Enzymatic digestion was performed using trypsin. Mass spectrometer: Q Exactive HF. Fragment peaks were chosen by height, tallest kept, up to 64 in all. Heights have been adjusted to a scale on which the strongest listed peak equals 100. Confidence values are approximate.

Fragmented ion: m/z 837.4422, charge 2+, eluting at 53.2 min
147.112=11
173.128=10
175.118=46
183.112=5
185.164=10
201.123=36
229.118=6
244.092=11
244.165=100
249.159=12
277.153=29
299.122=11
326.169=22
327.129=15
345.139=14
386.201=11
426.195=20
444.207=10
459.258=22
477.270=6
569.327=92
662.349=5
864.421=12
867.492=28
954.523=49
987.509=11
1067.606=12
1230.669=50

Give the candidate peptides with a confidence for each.
AGDTVYLSGQIPLDPK
Conf.: 0.99
Lower-ranked matches: none in contention

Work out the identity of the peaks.
y1 (147.112); int. TV-CO (173.128); int. TV-H2O (183.112); int. TV (201.123); int. LD (229.118); b3 (244.092); y2 (244.165); int. YL-CO (249.159); int. YL (277.153); int. PLD (326.169); b4-H2O (327.129); b4 (345.139); int. LSGQ (386.201); b5-H2O (426.195); b5 (444.207); int. TVYL (477.270); y5 (569.327); y8 (867.492); y9 (954.523); y10 (1067.606); y11 (1230.669)

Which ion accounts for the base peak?
For m/z 244.165, the assignment is y2: the last 2 residues (PK), charge 1+.

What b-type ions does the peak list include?
b3, b4 and b5.